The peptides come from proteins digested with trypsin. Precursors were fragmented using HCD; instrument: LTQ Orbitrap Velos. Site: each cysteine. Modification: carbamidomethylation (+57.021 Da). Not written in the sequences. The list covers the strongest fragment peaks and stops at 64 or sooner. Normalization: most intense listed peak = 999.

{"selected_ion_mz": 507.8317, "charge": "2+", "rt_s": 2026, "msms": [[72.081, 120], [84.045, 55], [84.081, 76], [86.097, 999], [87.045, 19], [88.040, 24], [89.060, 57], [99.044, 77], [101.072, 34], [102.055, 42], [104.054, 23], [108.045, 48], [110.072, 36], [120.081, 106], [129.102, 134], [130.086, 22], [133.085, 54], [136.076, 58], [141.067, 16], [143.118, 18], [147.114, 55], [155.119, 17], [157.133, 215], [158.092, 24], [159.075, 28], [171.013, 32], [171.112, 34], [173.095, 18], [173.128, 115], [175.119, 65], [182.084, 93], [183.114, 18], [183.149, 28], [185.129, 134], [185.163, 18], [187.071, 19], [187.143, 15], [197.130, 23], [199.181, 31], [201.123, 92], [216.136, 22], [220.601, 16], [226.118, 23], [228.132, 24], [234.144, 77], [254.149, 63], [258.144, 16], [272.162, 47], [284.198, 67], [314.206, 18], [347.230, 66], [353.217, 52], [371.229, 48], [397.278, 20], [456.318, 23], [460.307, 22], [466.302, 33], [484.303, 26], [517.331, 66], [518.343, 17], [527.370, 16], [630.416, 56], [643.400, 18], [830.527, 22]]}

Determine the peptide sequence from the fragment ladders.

The precursor sits at m/z 507.8317 with charge 2+, so the neutral mass is 1013.649 Da.

The y series goes from the C-terminus, and its starting value is water plus a proton (19.018):
y1 147.114: +128.096 = K
y2 234.144: +87.030 = S
y3 347.230: +113.086 = L/I
y4 460.307: +113.077 = L/I
y5 517.331: +57.024 = G
y6 630.416: +113.085 = L/I
y8 830.527: +200.111 = a mass that would fit L/I + S, or T + V
Mass difference, last y ion to MH+: 184.13 = a mass that would fit A + L/I

Stepping through the b ions from the N-terminus, beginning from a proton (1.007):
b2 185.129: +184.122 = a mass that would fit A + L/I
b3 272.162: +87.033 = S

Across the two ladders, b 272.162 to the complement of y 630.416: 113.09 = L/I

Together the steps give <gap 184.122>SLLGLLSK, with each open stretch written as its mass. Mass does not tell L from I, so L stands for either.

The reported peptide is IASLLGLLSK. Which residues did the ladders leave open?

IA weighs 184.121, for the gap of 184.122.
Peptide mass: 1013.648 Da (calculated).

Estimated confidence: 99%
Fragment annotation:
  84.08 imm(K-NH3)
  86.10 imm(L/I)
  129.10 y1-H2O
  130.09 y1-NH3
  141.07 AS-H2O internal
  143.12 LG-CO internal
  147.11 y1
  157.13 a2
  159.08 AS internal
  171.11 LG internal
  173.13 SL-CO internal
  183.11 SL-H2O internal
  185.13 b2
  201.12 SL internal
  216.14 y2-H2O
  234.14 y2
  254.15 b3-H2O
  272.16 b3
  284.20 LLG internal
  314.21 SLL internal
  347.23 y3
  371.23 SLLG internal
  397.28 LLGL internal
  460.31 y4
  517.33 y5
  630.42 y6
  830.53 y8